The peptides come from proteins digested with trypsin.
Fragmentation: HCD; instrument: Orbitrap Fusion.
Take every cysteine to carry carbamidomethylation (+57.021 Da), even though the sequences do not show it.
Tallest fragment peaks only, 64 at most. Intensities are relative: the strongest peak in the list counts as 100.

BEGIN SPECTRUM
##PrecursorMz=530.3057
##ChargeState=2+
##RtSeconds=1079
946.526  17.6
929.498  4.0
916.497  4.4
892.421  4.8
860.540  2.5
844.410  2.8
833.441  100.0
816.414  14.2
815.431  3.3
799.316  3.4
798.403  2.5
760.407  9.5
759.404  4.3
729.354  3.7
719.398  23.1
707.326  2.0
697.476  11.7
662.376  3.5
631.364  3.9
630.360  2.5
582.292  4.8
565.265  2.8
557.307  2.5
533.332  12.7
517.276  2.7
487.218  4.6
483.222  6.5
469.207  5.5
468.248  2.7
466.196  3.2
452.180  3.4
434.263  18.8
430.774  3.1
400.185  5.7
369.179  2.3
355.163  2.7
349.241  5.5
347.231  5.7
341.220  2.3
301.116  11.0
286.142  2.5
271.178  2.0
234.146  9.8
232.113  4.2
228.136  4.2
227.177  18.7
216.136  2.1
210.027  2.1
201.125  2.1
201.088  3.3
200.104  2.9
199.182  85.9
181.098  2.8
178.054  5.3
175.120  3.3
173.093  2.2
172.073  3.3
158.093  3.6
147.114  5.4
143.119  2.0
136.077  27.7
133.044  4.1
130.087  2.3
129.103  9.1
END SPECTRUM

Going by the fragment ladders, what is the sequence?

Since the precursor at m/z 530.3057 has charge 2+, its neutral mass is 1058.597 Da.

y series from the C-terminal end, starting value H2O + H+ (19.018):
y1 147.114: +128.096 = K
y2 234.146: +87.032 = S
y3 347.231: +113.085 = L/I
y4 434.263: +87.032 = S
y5 533.332: +99.069 = V
y6 662.376: +129.044 = E
y7 719.398: +57.022 = G
y8 833.441: +114.043 = N
y9 946.526: +113.085 = L/I
Remainder from the last y ion to MH+: 113.08 = L/I

In the b series, reading runs from the N-terminus and begins at a proton (1.007):
b2 227.177: +226.170 = perhaps L/I + L/I
b3 341.220: +114.043 = N

The matched peptide is IINGEVSISK, calculated mass 1058.597 Da. Caveat: nothing in these steps tells L from I.

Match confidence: 99%
Fragment annotation:
y1-H2O	129.103
y1-NH3	130.087
y1	147.114
int NG	172.073
a2	199.182
int SI	201.125
y2-H2O	216.136
b2	227.177
int IN	228.136
y2	234.146
int GEV	286.142
int NGE	301.116
b3	341.220
y3	347.231
int NGEV	400.185
y4	434.263
y5	533.332
y6	662.376
y7	719.398
y8-H2O	815.431
y8-NH3	816.414
y8	833.441
y9-NH3	929.498
y9	946.526